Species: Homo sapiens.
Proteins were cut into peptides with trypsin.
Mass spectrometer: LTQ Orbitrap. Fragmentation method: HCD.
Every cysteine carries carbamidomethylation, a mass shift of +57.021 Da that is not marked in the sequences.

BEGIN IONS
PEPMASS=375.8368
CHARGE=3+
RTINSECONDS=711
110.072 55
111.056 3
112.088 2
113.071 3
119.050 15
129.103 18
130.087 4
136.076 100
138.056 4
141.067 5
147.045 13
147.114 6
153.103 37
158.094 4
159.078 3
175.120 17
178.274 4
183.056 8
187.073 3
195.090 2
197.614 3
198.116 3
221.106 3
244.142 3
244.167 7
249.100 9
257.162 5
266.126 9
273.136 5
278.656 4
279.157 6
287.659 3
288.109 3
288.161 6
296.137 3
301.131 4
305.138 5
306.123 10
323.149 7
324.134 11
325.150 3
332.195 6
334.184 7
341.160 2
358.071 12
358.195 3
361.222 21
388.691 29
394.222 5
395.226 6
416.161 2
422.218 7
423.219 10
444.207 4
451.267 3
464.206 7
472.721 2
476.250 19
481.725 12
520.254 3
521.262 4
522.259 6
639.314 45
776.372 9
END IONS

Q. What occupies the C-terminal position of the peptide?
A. The residue is arginine (R).

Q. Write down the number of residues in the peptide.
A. A total of 9 residues.

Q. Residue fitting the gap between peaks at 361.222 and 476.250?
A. Observed difference: 115.028. Matching residue: aspartate (D). Residue mass: 115.027.

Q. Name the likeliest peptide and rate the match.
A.
1. YGEHYDSVR (0.99)

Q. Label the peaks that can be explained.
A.
175.120 → y1
361.222 → y3
476.250 → y4
639.314 → y5
776.372 → y6
388.691 → y6++
481.725 → y8++
158.094 → y1-NH3
257.162 → y2-NH3
444.207 → y7-H2O++
472.721 → y8-H2O++
159.078 → int GE-CO
187.073 → int GE
273.136 → int HY-CO
301.131 → int HY
306.123 → int GEH-H2O
324.134 → int GEH
416.161 → int HYD
110.072 → immonium H
112.088 → immonium R-NH3
136.076 → immonium Y

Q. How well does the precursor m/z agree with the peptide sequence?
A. From the calculated m/z, 375.8368, an error of -0.1 ppm follows.

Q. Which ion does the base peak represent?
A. Identity of m/z 136.076: immonium Y - the immonium ion of tyrosine.